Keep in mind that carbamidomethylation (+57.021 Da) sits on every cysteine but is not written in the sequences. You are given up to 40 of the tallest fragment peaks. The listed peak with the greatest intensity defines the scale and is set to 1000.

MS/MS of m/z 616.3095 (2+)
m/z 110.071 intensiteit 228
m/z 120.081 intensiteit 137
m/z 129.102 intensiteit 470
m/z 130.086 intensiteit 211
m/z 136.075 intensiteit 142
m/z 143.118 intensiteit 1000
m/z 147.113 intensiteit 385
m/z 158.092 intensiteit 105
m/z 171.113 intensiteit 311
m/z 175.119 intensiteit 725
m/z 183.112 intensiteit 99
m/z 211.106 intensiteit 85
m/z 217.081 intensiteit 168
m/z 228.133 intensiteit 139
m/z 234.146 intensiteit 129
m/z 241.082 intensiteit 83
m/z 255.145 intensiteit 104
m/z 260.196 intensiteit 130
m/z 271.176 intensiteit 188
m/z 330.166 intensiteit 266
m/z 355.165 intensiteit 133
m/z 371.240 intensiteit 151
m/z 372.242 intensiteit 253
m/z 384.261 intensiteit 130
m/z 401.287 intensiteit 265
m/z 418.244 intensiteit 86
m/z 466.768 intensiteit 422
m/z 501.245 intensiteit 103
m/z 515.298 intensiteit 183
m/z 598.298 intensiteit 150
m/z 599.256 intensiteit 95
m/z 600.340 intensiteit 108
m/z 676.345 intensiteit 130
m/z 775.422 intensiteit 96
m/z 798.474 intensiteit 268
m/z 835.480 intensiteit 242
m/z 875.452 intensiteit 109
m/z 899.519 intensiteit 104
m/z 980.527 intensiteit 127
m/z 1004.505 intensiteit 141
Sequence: LNQ(deam)DQLDAVSK
Certainty: 70%
Alternatives: -
What each peak is:
- y1-H2O, 129.102
- y1, 147.113
- y1-NH3, 130.086
- y9, 1004.505
- b2, 228.133
- y2, 234.146
- y8, 875.452
- b2-NH3, 211.106

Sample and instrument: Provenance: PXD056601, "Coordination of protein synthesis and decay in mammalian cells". Origin (species): Mus musculus. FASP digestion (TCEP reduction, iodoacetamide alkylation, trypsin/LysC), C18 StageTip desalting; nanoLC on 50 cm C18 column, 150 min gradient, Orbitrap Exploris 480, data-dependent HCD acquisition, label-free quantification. Enzyme used for proteolysis: trypsin. Precursors were fragmented using HCD; instrument: Orbitrap Exploris 480.